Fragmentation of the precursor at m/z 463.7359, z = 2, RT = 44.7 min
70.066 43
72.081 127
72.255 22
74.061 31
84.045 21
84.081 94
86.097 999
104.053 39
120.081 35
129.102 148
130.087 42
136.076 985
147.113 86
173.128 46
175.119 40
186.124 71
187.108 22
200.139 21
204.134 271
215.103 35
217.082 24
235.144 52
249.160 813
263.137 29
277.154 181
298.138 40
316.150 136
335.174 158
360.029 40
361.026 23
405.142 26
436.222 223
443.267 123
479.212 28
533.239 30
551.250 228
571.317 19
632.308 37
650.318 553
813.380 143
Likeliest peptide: LYVDTMGK
Estimated confidence: firm, 99%
Formula: C41H67N9O13S
Precursor error: -0.7 ppm
Backbone bonds with an ion: 7 of 7
Protein match: Beta-galactosidase (PBR_1218, D8DV18)
Position in protein: 703-710
Order taken from the database: none
Ion assignments: Imm-V (72.081); Imm-T (74.061); Imm-K-NH3 (84.081); Imm-L/I (86.097); Imm-M (104.053); y1-H2O (129.102); y1-NH3 (130.087); Imm-Y (136.076); y1 (147.113); y2-H2O (186.124); y2-NH3 (187.108); y2 (204.134); internal VD (215.103); internal DT (217.082); internal YV-CO (235.144); a2 (249.160); internal YV (263.137); b2 (277.154); internal VDT-H2O (298.138); internal VDT (316.150); y3 (335.174); internal DTMG (405.142); y4 (436.222); internal YVDT (479.212); y5-H2O (533.239); y5 (551.250); y6-H2O (632.308); y6 (650.318); y7 (813.380)

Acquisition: The analysed material came from Segatella baroniae B14. Protein extraction, SDS-PAGE, in-gel tryptic digest, STAGE tips; nano-LC (C18, 110 min gradient) on Q Exactive HF-X, label-free quantification with MaxQuant. The sample: strain: B14; material: cells; medium: M2-B. Proteins were digested with trypsin. The experiment used HCD for fragmentation.